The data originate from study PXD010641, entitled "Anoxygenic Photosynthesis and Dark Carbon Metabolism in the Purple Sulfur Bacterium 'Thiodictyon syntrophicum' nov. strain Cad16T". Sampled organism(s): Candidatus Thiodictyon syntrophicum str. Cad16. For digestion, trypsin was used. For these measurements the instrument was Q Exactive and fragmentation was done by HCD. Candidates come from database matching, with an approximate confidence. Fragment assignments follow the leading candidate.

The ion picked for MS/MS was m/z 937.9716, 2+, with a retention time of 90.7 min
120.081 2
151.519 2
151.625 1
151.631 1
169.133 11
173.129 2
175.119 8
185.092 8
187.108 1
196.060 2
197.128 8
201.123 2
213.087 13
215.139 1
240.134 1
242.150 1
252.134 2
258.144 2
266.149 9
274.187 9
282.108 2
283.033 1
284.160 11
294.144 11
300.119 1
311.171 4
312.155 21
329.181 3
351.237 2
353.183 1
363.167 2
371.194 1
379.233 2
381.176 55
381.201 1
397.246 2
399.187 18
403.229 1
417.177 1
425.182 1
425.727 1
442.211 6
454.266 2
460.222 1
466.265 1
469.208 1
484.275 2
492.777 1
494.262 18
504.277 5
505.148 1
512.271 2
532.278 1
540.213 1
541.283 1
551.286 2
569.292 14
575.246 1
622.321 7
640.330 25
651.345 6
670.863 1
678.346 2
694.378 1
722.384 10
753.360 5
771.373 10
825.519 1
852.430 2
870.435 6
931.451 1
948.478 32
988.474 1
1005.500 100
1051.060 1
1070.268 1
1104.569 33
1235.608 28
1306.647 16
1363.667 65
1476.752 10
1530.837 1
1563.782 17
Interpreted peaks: 120.081 (Imm-F), 169.133 (int(PV-CO)), 173.129 (int(SI-CO)), 175.119 (y1), 185.092 (a2), 187.108 (int(VS)), 197.128 (int(PV)), 201.123 (int(SI)), 213.087 (b2), 240.134 (int(SIG-H2O)), 242.150 (int(IGA)), 258.144 (int(SIG)), 274.187 (y2), 284.160 (a3), 294.144 (b3-H2O), 312.155 (b3), 329.181 (int(SIGA)), 371.194 (a4), 381.176 (b4-H2O), 397.246 (int(PVSI)), 399.187 (b4), 403.229 (y3), 454.266 (int(PVSIG)), 484.275 (a5), 494.262 (b5-H2O), 504.277 (y4), 512.271 (b5), 551.286 (b6-H2O), 569.292 (b6), 622.321 (b7-H2O), 640.330 (b7), 651.345 (y5), 722.384 (y6), 753.360 (b8-H2O), 771.373 (b8), 852.430 (b9-H2O), 870.435 (b9), 931.451 (y8-NH3), 948.478 (y8), 988.474 (y9-NH3), 1005.500 (y9), 1104.569 (y10), 1235.608 (y11), 1306.647 (y12), 1363.667 (y13), 1476.752 (y14), 1563.782 (y15)
Best candidate: DPVSIGAMVGPEAFTEVR, probability 0.99
Molecular formula: C82H131N21O27S
Precursor error: +2.3 ppm
Share of listed intensity explained: 90%
Bonds covered: 15 of 17
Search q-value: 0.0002
Taxon: Candidatus Thiodictyon
Order taken from the database: D1-P2, P11-E12